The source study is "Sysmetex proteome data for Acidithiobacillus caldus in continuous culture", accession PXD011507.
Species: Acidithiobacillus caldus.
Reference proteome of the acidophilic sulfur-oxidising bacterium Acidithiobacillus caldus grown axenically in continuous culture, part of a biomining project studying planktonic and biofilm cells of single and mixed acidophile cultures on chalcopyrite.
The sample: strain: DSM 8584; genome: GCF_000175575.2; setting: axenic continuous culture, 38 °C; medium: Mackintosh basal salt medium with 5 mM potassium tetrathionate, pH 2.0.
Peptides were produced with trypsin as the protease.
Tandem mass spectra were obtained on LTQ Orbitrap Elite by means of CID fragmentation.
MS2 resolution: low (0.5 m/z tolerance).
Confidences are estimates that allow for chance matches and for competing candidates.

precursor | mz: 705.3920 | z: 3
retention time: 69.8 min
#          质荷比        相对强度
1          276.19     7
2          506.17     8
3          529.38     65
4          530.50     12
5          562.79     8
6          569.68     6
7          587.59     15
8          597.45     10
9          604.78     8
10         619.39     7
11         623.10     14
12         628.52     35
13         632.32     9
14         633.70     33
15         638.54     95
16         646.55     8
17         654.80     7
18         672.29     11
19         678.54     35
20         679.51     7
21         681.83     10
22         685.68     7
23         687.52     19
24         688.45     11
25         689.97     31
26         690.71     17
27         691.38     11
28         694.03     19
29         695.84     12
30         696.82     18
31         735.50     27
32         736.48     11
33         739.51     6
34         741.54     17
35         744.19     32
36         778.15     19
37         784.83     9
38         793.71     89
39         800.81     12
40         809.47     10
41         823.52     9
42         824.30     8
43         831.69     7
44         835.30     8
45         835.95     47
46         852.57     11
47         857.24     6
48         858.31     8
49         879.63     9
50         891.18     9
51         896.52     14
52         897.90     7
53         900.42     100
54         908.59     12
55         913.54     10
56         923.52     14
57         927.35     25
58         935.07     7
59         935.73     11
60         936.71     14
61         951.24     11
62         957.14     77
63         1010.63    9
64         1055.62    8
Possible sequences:
1) LGGAQAVAALAYGTELVPAVDK, highly likely
Mods: none
Elemental formula: C95H156N24O30
Monoisotopic mass: 2113.1419 Da
Mass error: +5.8 ppm
Matched intensity: 34%
Protein's organism: Acidithiobacillus caldus
Measured neutral mass: 2113.154 Da
Assigned peaks: 529.38: y5 | 530.50: y5 isotope | 597.45: b7 | 623.10: b14 2+ or y12-H2O 2+ | 628.52: y6 | 632.32: y12 2+ | 678.54: b15-H2O 2+ | 687.52: b15 2+ | 739.51: b9 | 741.54: y7 | 744.19: b16 2+ | 793.71: b17 2+ | 852.57: b10 | 908.59: y18 2+ | 923.52: b11 | 927.35: b20 2+ | 935.07: y19-H2O 2+ | 1010.63: y10-H2O